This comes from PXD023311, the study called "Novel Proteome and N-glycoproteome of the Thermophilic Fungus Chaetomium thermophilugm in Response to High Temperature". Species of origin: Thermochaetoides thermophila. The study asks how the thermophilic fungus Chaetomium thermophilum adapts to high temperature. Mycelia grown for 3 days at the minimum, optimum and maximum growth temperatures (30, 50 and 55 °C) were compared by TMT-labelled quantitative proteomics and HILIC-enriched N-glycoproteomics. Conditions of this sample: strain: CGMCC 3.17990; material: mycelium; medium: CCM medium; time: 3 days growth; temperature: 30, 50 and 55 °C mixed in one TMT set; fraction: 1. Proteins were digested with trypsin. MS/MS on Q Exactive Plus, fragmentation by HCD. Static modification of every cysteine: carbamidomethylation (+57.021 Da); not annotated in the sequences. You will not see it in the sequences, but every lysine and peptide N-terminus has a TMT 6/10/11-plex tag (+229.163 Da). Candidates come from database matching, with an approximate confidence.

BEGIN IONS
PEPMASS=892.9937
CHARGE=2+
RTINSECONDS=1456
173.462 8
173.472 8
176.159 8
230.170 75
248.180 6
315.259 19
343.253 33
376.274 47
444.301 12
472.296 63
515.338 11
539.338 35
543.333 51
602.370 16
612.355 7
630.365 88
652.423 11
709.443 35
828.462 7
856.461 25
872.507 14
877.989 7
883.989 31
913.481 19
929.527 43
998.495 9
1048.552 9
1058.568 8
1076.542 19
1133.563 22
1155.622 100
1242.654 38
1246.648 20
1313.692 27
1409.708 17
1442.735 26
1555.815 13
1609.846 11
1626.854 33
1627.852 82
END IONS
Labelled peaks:
| m/z | ion |
|---|---|
| 376.274 | y1 +K |
| 539.338 | y2 +Y |
| 652.423 | y3 +L |
| 709.443 | y4 +G |
| 872.507 | y5 +Y |
| 929.527 | y6 +G |
| 1058.568 | y7 +E |
| 1155.622 | y8 +P |
| 1242.654 | y9 +S |
| 1313.692 | y10 +A |
| 1442.735 | y11 +E |
| 343.253 | b1 +L |
| 472.296 | b2 +E |
| 543.333 | b3 +A |
| 630.365 | b4 +S |
| 856.461 | b6 +PE |
| 913.481 | b7 +G |
| 1076.542 | b8 +Y |
| 1133.563 | b9 +G |
| 1246.648 | b10 +L |
| 1409.708 | b11 +Y |
| 612.355 | b4-H2O |
| 315.259 | a1 |
| 444.301 | a2 |
| 515.338 | a3 |
| 602.370 | a4 |
| 828.462 | a6 |
| 1048.552 | a8 |
| 883.989 | parent-H2O++ |
| 230.170 | cleaved tag |
Top candidate: LEASPEGYGLYK
ID confidence: 99%
Modifications: only the fixed ones; Chemical formula: C77[13C]8H131N15[15N]2O24; Calculated monoisotopic mass: 1783.9762 Da; Error: -1.9 ppm; Bonds covered: 11 of 11; Species: Chaetomium thermophilum; Precursor neutral mass: 1783.973 Da; Order not shown by the fragments: none